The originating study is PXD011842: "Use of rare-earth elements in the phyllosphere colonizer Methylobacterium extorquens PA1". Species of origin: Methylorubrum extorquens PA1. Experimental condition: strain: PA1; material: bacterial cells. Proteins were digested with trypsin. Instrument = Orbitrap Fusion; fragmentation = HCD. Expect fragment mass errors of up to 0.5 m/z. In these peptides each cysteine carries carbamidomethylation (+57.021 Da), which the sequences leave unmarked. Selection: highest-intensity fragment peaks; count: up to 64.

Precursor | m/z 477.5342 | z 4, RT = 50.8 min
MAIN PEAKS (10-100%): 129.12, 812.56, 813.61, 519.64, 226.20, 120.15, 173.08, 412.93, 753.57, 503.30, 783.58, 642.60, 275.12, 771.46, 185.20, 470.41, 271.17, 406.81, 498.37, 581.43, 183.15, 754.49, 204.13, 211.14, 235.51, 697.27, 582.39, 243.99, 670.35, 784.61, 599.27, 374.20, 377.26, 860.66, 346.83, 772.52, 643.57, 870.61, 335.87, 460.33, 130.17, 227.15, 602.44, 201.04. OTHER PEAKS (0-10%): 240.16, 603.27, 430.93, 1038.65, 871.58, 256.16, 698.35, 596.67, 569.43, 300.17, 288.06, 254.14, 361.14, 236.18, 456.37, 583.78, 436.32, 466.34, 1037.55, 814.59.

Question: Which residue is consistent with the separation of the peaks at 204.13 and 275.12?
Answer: Taking the difference yields 70.99, in agreement with alanine (A), residue mass 71.04.

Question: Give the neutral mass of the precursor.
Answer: Neutral mass: 1906.108 Da; formula: (m/z − 1.00728) × 4.

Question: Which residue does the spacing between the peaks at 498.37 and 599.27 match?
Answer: The peaks are 100.90 apart, matching threonine (T) with residue mass 101.05.

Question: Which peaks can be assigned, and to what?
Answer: 204.13 [y2 +GK], 275.12 [y3 +A], 374.20 [y4 +V], 503.30 [y5 +E], 602.44 [y6 +V], 812.56 [y8 +PL], 406.81 [y8²⁺], 519.64 [y10²⁺ +PK], 498.37 [b4], 599.27 [b5 +T], 300.17 [b5²⁺], 670.35 [b6 +A], 335.87 [b6²⁺], 771.46 [b7 +T], 870.61 [b8 +V], 129.12 [y1-H2O], 271.17 [b2-NH3], 772.52 [b7 13C], 813.61 [y8 13C]

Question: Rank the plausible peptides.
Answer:
#1 MRPITATVPKPLVEVAGK 99%

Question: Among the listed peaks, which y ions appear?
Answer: y2, y3, y4, y5, y6, y8 and y10.

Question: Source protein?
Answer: Putative Nucleotidyl transferase (TK0001_0900, A0A2N9AJU3), residues 24 to 41; number of other genes with the same peptide: 2.